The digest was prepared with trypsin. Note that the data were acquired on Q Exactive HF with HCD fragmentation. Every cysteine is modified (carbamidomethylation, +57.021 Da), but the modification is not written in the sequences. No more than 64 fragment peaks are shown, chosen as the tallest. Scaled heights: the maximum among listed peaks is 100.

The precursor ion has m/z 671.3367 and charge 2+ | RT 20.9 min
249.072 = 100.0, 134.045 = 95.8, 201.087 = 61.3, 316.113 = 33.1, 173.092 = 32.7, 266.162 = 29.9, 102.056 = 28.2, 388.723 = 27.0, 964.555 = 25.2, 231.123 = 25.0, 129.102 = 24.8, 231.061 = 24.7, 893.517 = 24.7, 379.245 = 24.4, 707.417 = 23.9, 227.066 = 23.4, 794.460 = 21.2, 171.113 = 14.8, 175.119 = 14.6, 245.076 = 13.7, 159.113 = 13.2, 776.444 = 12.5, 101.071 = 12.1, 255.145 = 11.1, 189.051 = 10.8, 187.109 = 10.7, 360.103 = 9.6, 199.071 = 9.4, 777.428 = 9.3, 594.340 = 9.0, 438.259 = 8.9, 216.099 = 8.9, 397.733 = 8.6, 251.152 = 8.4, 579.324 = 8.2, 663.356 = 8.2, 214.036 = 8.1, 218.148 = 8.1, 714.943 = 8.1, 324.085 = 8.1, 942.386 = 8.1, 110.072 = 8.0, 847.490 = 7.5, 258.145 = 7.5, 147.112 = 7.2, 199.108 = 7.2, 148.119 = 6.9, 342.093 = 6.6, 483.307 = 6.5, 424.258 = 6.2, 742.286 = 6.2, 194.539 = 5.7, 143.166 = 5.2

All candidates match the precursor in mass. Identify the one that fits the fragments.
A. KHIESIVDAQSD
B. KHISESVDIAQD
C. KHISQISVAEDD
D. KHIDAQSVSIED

C: KHISQISVAEDD. The b and y ion matches total 3 for A, 3 for B, 10 for C and 3 for D.

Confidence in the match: 99%
Peak labels:
| m/z | ion |
|---|---|
| 101.07 | imm. Q |
| 102.06 | imm. E |
| 110.07 | imm. H |
| 134.05 | y1 |
| 159.11 | int. SV-CO |
| 171.11 | int. VA |
| 173.09 | int. AE-CO |
| 187.11 | int. SV |
| 201.09 | int. AE |
| 216.10 | int. SQ |
| 227.07 | int. ED-H2O |
| 231.06 | y2-H2O |
| 245.08 | int. ED |
| 249.07 | y2 |
| 251.15 | int. HI |
| 258.15 | int. SVA |
| 266.16 | b2 |
| 316.11 | int. AED |
| 360.10 | y3-H2O |
| 379.25 | b3 |
| 388.72 | b7-H2O^2+ |
| 397.73 | b7^2+ |
| 438.26 | b8-H2O^2+ |
| 594.34 | b5 |
| 707.42 | b6 |
| 776.44 | b7-H2O |
| 777.43 | b7-NH3 |
| 794.46 | b7 |
| 893.52 | b8 |
| 964.56 | b9 |